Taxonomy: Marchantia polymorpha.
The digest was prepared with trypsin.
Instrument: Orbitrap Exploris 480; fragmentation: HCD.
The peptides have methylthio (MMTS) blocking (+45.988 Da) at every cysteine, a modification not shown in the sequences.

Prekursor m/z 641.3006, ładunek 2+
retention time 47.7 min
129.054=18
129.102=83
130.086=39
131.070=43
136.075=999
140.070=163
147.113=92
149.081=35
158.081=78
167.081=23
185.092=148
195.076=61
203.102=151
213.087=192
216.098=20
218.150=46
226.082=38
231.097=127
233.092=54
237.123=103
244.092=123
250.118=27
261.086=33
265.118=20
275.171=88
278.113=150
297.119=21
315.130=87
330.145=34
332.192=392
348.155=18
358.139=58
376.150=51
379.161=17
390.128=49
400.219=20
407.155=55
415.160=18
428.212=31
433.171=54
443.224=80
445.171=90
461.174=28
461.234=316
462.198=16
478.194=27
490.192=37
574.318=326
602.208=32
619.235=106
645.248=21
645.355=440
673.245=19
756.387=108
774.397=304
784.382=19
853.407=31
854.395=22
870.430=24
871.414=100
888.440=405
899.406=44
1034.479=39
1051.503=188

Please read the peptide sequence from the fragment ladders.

Neutral mass 1280.587 Da (precursor m/z 641.3006, 2+).

Series: y; read from: C-terminus; start: water plus a proton (19.018):
y1 147.113: +128.095 = K
y2 218.150: +71.037 = A
y3 275.171: +57.021 = G
y4 332.192: +57.021 = G
y5 461.234: +129.042 = E
y6 574.318: +113.084 = L/I
y7 645.355: +71.037 = A
y8 774.397: +129.042 = E
y9 888.440: +114.043 = N
y10 1051.503: +163.063 = Y
Step from the final y ion to the whole peptide (MH+): 230.09 = a mass that would fit E + T, or M + V

Combined: [230.09 Da]YNEALEGGAK. These steps give only the mass of each gap. L = Leu or Ile.

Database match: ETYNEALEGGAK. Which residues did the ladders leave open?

- ET: calculated 230.090, observed 230.09
Peptide mass: 1280.588 Da (calculated).

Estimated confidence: near certain
Peak identities: 129.102 (y1-H2O), 130.086 (y1-NH3), 136.075 (immonium Y), 147.113 (y1), 203.102 (a2), 213.087 (b2-H2O), 216.098 (internal NE-CO), 218.150 (y2), 226.082 (internal NE-H2O), 231.097 (b2), 237.123 (internal TY-CO), 244.092 (internal NE), 250.118 (internal YN-CO), 265.118 (internal TY), 275.171 (y3), 278.113 (internal YN), 297.119 (internal NEA-H2O), 315.130 (internal NEA), 332.192 (y4), 376.150 (b3-H2O), 379.161 (internal TYN), 407.155 (internal YNE), 428.212 (internal NEAL), 443.224 (y5-H2O), 461.234 (y5), 478.194 (internal YNEA), 490.192 (b4-H2O), 574.318 (y6), 619.235 (b5-H2O), 645.355 (y7), 756.387 (y8-H2O), 774.397 (y8), 870.430 (y9-H2O), 871.414 (y9-NH3), 888.440 (y9), 1034.479 (y10-NH3), 1051.503 (y10)